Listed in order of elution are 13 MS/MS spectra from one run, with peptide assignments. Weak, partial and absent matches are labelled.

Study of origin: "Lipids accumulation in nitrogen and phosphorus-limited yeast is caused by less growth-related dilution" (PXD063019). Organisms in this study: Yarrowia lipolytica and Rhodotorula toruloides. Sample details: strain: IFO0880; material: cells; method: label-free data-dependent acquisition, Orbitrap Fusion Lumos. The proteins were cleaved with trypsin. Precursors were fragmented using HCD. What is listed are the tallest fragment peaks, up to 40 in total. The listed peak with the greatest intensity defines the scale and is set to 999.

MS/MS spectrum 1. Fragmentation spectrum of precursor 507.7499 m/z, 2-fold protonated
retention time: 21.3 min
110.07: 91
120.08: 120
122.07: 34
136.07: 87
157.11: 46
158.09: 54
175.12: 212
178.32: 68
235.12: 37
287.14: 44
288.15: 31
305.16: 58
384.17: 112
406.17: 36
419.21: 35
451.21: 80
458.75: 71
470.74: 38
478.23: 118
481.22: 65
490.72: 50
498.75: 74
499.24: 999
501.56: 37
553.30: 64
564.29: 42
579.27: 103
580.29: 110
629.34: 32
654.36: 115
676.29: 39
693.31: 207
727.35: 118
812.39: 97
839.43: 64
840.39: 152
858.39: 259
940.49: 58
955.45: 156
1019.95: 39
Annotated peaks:
| m/z | ion |
|---|---|
| 120.08 | Imm-F |
| 136.07 | Imm-Y |
| 157.11 | y1-H2O |
| 158.09 | y1-NH3 |
| 175.12 | y1 |
| 288.15 | b2 |
| 305.16 | y2-NH3 |
| 406.17 | int YQN |
| 419.21 | y3-NH3 |
| 451.21 | b3 |
| 498.75 | prec-H2O++ |
| 499.24 | prec-NH3++ |
| 564.29 | y4 |
| 579.27 | b4 |
| 676.29 | b5-NH3 |
| 693.31 | b5 |
| 727.35 | y5 |
| 812.39 | a6 |
| 840.39 | b6 |
| 858.39 | y6 |
Proposed sequence: RMYQNFR, 99%

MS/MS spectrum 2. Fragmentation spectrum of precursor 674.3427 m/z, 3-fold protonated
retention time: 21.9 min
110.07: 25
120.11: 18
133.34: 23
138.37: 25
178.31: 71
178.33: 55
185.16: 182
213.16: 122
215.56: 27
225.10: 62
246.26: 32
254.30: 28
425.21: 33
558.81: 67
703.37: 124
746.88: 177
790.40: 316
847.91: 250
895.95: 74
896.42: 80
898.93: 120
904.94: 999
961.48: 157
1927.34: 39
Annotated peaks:
| m/z | ion |
|---|---|
| 110.07 | Imm-H |
| 185.16 | a2 |
| 213.16 | b2 |
| 558.81 | y10++ |
| 703.37 | y13++ |
| 746.88 | y14++ |
| 790.40 | y15++ |
| 847.91 | y16++ |
| 896.42 | y17-NH3++ |
| 904.94 | y17++ |
| 961.48 | y18++ |
Proposed sequence: VLNDSSSTTPRPNPATHAR, 90%

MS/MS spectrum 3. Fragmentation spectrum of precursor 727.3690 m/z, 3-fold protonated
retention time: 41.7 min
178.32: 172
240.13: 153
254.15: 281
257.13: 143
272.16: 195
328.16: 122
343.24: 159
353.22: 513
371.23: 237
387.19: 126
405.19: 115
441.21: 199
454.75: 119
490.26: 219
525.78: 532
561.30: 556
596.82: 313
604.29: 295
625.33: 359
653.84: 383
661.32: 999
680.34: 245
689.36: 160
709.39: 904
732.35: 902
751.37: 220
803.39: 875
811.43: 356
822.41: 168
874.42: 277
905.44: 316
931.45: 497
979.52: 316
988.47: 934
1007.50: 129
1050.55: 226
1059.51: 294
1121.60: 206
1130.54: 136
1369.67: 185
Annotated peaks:
| m/z | ion |
|---|---|
| 240.13 | int AAP |
| 254.15 | b3-H2O |
| 257.13 | int GGAA |
| 272.16 | b3 |
| 343.24 | a4 |
| 353.22 | b4-H2O |
| 371.23 | b4 |
| 387.19 | y3-H2O |
| 405.19 | y3 |
| 604.29 | y6 |
| 661.32 | y7 |
| 732.35 | y8 |
| 803.39 | y9 |
| 811.43 | b10 |
| 874.42 | y10 |
| 905.44 | y23++ |
| 931.45 | y11 |
| 979.52 | b12 |
| 988.47 | y12 |
| 1050.55 | b13 |
| 1059.51 | y13 |
| 1121.60 | b14 |
| 1130.54 | y14 |
| 1369.67 | y17 |
Proposed sequence: LASVPSGGAAPAAAAGGAAAGGAAEEK, 99%

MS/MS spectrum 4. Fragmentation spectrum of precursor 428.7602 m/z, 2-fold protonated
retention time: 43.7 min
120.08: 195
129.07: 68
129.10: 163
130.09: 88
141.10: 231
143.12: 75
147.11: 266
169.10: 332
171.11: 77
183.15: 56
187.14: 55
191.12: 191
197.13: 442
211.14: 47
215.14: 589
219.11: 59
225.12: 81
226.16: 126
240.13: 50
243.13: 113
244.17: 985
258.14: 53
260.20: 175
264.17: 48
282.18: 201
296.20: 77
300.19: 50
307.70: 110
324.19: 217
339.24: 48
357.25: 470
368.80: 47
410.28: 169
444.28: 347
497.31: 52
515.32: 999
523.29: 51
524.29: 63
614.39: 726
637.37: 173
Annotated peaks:
| m/z | ion |
|---|---|
| 129.10 | y1-H2O |
| 130.09 | y1-NH3 |
| 143.12 | int VA-CO |
| 147.11 | y1 |
| 171.11 | int VA |
| 183.15 | int LP-CO |
| 211.14 | int LP |
| 215.14 | a2 |
| 225.12 | b2-H2O |
| 226.16 | y2-H2O |
| 240.13 | int VAS-H2O |
| 243.13 | b2 |
| 244.17 | y2 |
| 258.14 | int VAS |
| 307.70 | y6++ |
| 324.19 | b3-H2O |
| 339.24 | y3-H2O |
| 357.25 | y3 |
| 444.28 | y4 |
| 497.31 | y5-H2O |
| 515.32 | y5 |
| 614.39 | y6 |
Proposed sequence: EIVASLPK, 99%

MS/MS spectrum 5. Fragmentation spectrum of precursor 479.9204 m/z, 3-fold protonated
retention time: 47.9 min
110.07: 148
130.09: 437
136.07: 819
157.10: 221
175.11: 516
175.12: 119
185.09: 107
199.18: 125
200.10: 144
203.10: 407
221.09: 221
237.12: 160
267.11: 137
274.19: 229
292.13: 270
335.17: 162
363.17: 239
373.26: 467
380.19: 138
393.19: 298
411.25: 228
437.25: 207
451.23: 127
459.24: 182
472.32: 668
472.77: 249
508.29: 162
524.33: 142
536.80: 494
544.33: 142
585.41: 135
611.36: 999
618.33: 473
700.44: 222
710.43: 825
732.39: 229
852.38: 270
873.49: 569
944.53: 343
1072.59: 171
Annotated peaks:
| m/z | ion |
|---|---|
| 110.07 | Imm-H |
| 136.07 | Imm-Y |
| 175.11 | a2 |
| 175.12 | y1 |
| 185.09 | b2-H2O |
| 200.10 | int GAA |
| 203.10 | b2 |
| 221.09 | int YG |
| 274.19 | y2 |
| 292.13 | int YGA |
| 363.17 | int YGAA |
| 411.25 | y3 |
| 437.25 | y7++ |
| 472.77 | y8++ |
| 508.29 | y9++ |
| 524.33 | y4 |
| 536.80 | y10++ |
| 611.36 | y5 |
| 618.33 | y11++ |
| 710.43 | y6 |
| 873.49 | y7 |
| 944.53 | y8 |
| 1072.59 | y10 |
Proposed sequence: TTYGAAYVSLHVR, 99%

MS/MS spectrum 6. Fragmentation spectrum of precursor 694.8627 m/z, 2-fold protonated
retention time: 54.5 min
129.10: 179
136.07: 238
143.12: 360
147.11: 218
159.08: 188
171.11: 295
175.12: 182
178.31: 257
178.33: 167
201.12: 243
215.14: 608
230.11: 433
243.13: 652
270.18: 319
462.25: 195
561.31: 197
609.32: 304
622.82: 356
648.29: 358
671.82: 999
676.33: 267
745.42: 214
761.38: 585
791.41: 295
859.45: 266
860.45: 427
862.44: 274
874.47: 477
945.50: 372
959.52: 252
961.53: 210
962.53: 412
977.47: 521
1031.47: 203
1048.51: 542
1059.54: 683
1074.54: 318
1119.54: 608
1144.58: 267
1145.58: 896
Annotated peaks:
| m/z | ion |
|---|---|
| 143.12 | a2 |
| 171.11 | b2 |
| 175.12 | y1 |
| 270.18 | b3 |
| 462.25 | y4 |
| 561.31 | y5 |
| 791.41 | y7 |
| 862.44 | y8 |
| 977.47 | y9 |
| 1031.47 | y10-NH3 |
| 1048.51 | y10 |
| 1119.54 | y11 |
Proposed sequence: GIVAADATEVGMVR, 99%

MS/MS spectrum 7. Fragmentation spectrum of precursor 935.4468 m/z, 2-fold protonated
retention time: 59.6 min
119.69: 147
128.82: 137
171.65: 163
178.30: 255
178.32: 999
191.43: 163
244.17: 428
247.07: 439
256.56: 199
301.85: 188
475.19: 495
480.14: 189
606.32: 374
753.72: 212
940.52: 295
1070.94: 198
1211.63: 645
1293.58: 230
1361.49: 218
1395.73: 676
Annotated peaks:
| m/z | ion |
|---|---|
| 244.17 | y2 |
| 247.07 | b2 |
| 475.19 | b4 |
| 606.32 | y12++ |
| 940.52 | y9 |
| 1211.63 | y12 |
| 1395.73 | y14 |
Proposed sequence: MDIDPSPSSPNSGIDIPK, 90%

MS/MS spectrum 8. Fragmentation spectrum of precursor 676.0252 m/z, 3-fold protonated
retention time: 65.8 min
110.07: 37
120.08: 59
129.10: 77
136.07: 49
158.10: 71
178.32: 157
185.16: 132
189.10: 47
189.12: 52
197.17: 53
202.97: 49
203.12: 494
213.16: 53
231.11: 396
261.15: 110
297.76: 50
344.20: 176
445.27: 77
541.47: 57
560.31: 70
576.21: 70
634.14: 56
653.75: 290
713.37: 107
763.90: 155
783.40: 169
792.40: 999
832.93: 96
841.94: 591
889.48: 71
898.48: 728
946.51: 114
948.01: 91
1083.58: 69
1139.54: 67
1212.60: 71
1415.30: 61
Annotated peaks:
| m/z | ion |
|---|---|
| 110.07 | Imm-H |
| 129.10 | y1-H2O |
| 185.16 | int VL-CO |
| 203.12 | a2 |
| 213.16 | int VL |
| 231.11 | b2 |
| 261.15 | y2 |
| 344.20 | b3 |
| 445.27 | y4 |
| 560.31 | y5 |
| 713.37 | y14++ |
| 763.90 | y15++ |
| 783.40 | y16-H2O++ |
| 792.40 | y16++ |
| 832.93 | y17-H2O++ |
| 841.94 | y17++ |
| 889.48 | y18-H2O++ |
| 898.48 | y18++ |
| 946.51 | y9 |
| 948.01 | y19++ |
| 1083.58 | y10 |
Proposed sequence: MVLVGTGGVEHSSLVDLANK, 99%

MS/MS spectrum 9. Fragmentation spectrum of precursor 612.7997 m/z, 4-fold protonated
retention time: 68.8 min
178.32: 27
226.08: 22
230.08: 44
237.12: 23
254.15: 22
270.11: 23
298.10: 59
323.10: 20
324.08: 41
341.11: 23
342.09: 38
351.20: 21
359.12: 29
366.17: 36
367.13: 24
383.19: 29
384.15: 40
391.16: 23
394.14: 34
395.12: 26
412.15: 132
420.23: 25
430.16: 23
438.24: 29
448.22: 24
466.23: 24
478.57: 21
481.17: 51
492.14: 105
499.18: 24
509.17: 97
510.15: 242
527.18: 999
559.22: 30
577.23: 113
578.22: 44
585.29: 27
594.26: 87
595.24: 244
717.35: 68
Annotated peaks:
| m/z | ion |
|---|---|
| 478.57 | y11+++ |
| 717.35 | y11++ |
Proposed sequence: MFHLNIGTTPC(+125.05)QLSQADYRK, 60%

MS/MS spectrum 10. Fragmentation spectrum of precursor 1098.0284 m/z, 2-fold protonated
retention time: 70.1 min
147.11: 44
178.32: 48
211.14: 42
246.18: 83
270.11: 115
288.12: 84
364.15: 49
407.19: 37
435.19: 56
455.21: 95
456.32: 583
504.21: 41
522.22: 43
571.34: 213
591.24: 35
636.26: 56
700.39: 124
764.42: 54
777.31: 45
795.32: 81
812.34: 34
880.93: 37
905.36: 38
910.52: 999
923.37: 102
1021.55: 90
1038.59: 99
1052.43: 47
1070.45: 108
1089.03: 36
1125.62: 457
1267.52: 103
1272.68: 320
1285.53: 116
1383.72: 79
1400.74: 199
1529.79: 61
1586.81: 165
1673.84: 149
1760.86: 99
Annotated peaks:
| m/z | ion |
|---|---|
| 147.11 | y1 |
| 211.14 | int PL |
| 246.18 | y2 |
| 270.11 | b3-H2O |
| 288.12 | b3 |
| 364.15 | int SEF |
| 407.19 | a4 |
| 435.19 | b4 |
| 455.21 | int PLED |
| 456.32 | y4 |
| 504.21 | b5-H2O |
| 522.22 | b5 |
| 571.34 | y5 |
| 591.24 | b6-H2O |
| 700.39 | y6 |
| 777.31 | b8-H2O |
| 795.32 | b8 |
| 880.93 | y16++ |
| 905.36 | b9-H2O |
| 910.52 | y8 |
| 923.37 | b9 |
| 1021.55 | y9-NH3 |
| 1038.59 | y9 |
| 1052.43 | b10-H2O |
| 1070.45 | b10 |
| 1089.03 | prec-H2O++ |
| 1125.62 | y10 |
| 1267.52 | b12-H2O |
| 1272.68 | y11 |
| 1285.53 | b12 |
| 1383.72 | y12-NH3 |
| 1400.74 | y12 |
| 1529.79 | y13 |
| 1586.81 | y14 |
| 1673.84 | y15 |
| 1760.86 | y16 |
Proposed sequence: ASEFSSGEQFSQPLEDPLVK, 99%

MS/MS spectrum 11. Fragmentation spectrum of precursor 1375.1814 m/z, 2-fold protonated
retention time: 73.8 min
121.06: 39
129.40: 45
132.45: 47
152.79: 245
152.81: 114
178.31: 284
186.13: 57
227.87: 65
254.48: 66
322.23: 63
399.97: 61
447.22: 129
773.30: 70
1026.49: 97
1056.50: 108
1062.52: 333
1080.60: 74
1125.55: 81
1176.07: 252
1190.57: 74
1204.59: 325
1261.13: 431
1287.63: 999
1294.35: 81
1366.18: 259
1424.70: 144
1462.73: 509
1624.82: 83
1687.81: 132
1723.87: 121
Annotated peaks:
| m/z | ion |
|---|---|
| 447.22 | y5 |
| 1026.49 | b10 |
| 1056.50 | y21++ |
| 1062.52 | y11 |
| 1125.55 | b11 |
| 1176.07 | y24++ |
| 1190.57 | y13 |
| 1204.59 | y25++ |
| 1261.13 | y26++ |
| 1287.63 | y14 |
| 1366.18 | prec-H2O++ |
| 1424.70 | y15 |
| 1462.73 | b14 |
| 1624.82 | y17 |
| 1723.87 | y18 |
Proposed sequence: VELGPAASWDVSLHPGAPQFATAGGEGK, 90%

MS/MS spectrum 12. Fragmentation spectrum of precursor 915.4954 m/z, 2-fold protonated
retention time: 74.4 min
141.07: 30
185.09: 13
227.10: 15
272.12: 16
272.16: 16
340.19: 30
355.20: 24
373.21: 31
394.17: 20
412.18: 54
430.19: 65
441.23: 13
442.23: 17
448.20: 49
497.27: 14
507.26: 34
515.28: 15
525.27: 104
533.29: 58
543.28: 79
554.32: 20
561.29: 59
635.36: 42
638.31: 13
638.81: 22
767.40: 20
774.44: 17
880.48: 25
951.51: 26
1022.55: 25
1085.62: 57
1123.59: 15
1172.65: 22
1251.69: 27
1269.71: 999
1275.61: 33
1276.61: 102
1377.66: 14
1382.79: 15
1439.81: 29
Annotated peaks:
| m/z | ion |
|---|---|
| 185.09 | int PS |
| 272.12 | b3-H2O |
| 272.16 | int TGI |
| 355.20 | int GIPS |
| 373.21 | y4-NH3 |
| 430.19 | b5-H2O |
| 448.20 | b5 |
| 533.29 | a6 |
| 543.28 | b6-H2O |
| 561.29 | b6 |
| 635.36 | y13++ |
| 774.44 | y8 |
| 1085.62 | y11 |
| 1172.65 | y12 |
| 1251.69 | y13-H2O |
| 1269.71 | y13 |
| 1382.79 | y14 |
| 1439.81 | y15 |
Proposed sequence: TSTTGIPSPTLAEALAATK, 90%

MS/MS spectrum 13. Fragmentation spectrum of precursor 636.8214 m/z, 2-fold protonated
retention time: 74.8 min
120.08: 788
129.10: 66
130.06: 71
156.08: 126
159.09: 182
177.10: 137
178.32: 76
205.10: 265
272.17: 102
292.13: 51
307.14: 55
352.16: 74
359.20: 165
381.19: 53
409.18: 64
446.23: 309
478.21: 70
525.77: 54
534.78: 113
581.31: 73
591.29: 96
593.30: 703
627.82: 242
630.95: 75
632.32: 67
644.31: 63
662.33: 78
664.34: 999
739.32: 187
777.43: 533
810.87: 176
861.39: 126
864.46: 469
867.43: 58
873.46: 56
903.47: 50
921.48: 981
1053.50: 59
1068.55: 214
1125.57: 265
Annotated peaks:
| m/z | ion |
|---|---|
| 120.08 | Imm-F |
| 177.10 | a2 |
| 205.10 | b2 |
| 272.17 | y2 |
| 292.13 | int FGS |
| 352.16 | b3 |
| 359.20 | y3 |
| 381.19 | a4 |
| 409.18 | b4 |
| 446.23 | y4 |
| 478.21 | b5-H2O |
| 525.77 | y10-H2O++ |
| 534.78 | y10++ |
| 591.29 | b6-H2O |
| 593.30 | y5 |
| 627.82 | prec-H2O++ |
| 662.33 | b7-H2O |
| 664.34 | y6 |
| 777.43 | y7 |
| 864.46 | y8 |
| 903.47 | y9-H2O |
| 921.48 | y9 |
| 1068.55 | y10 |
| 1125.57 | y11 |
Proposed sequence: FGFGSLAFSSPR, 99%